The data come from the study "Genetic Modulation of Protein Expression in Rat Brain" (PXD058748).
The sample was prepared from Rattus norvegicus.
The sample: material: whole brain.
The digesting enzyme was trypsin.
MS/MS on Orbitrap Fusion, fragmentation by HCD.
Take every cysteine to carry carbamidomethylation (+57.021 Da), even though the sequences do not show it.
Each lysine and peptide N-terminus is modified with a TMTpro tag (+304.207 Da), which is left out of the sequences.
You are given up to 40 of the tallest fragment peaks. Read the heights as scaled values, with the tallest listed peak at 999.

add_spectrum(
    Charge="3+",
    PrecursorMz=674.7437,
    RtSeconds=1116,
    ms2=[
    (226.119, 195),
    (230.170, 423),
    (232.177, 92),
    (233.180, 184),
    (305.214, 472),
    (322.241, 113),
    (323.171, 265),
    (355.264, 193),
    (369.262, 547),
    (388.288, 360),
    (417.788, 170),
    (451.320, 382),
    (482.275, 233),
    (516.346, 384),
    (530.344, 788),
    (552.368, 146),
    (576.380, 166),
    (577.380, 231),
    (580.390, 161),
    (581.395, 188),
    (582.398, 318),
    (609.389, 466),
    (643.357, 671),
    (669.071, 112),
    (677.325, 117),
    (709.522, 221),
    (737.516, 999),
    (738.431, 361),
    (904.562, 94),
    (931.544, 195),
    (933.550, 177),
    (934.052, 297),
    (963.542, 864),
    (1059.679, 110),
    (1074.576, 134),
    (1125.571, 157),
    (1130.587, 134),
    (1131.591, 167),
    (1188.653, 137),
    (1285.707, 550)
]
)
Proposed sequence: KPPQPQEGTK
Assignment confidence: 0.99
Other candidates: n/a
Molecular formula: C72[13C]21H155N17[15N]6O25; Precursor error: +0.1 ppm; Explained intensity: 66%; Source protein: Testis expressed 2 (Tex2, G3V9L1)
Fragment annotation: 226.12 (PQ internal), 305.21 (whole tag), 323.17 (PPQ internal), 369.26 (b(1)^2+), 417.79 (b(2)^2+), 451.32 (y(1)), 482.28 (y(6)^2+), 530.34 (b(4)^2+), 552.37 (y(2)), 609.39 (y(3)), 643.36 (y(9)^2+), 669.07 (precursor-NH3^3+), 677.33 (PPQPQE internal), 709.52 (a(1)), 737.52 (b(1)), 738.43 (y(4)), 963.54 (y(6)), 1059.68 (b(4)), 1074.58 (y(7)-NH3), 1188.65 (y(8)), 1285.71 (y(9))